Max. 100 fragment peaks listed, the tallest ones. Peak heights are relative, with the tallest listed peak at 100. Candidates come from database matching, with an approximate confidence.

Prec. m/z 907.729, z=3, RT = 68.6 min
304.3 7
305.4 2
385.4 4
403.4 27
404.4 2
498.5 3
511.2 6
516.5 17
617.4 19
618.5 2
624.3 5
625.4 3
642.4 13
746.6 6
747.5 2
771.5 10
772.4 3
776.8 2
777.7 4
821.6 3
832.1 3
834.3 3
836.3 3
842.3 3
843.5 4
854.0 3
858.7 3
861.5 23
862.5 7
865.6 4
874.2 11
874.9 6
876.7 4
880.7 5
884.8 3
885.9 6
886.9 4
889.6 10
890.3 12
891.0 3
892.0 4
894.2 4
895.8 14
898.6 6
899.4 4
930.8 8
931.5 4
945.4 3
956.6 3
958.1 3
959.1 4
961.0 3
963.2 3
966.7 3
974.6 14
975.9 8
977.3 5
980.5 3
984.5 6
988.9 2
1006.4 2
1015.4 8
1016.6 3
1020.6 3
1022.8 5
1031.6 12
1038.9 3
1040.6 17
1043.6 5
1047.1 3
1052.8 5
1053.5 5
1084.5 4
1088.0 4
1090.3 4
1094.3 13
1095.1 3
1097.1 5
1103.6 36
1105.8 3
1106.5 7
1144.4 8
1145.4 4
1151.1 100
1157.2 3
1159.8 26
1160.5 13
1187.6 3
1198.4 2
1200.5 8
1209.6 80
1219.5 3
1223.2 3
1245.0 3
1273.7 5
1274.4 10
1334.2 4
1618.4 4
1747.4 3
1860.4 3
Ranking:
- ELTNAIEDEEDDDEELDETLVER (prob. 99%)
Explained intensity: 64%; Bond coverage: 14 of 22; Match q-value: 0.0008; Residues the ladder does not order: E1-A5, D8-E9, D11-E14
Peak annotations: 304.3 [y2], 403.4 [y3], 404.4 [y3 M+1], 516.5 [y4], 617.4 [y5], 618.5 [y5 M+1], 642.4 [b6], 746.6 [y6], 747.5 [y6 M+1], 771.5 [b7], 772.4 [b7 M+1], 843.5 [y7-H2O], 854.0 [y14++], 861.5 [y7], 862.5 [y7 M+1], 874.2 [b15++], 930.8 [b16++], 956.6 [y8-H2O], 974.6 [y8], 975.9 [y16++], 1015.4 [b9], 1016.6 [b9 M+1], 1031.6 [y17-H2O++], 1040.6 [y17++], 1097.1 [y18++], 1103.6 [y9], 1144.4 [b10], 1145.4 [b10 M+1], 1151.1 [b20-H2O++], 1159.8 [b20++], 1200.5 [b21-H2O++], 1209.6 [b21++], 1274.4 [b22++]

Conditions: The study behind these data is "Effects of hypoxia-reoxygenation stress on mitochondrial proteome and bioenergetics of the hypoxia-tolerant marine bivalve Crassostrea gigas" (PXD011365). The sample was sourced from Magallana gigas. Sample conditions: material: gill mitochondria. The proteins were cleaved with trypsin. For these spectra the fragmentation method was CID. Fragment tolerance: 0.5 m/z.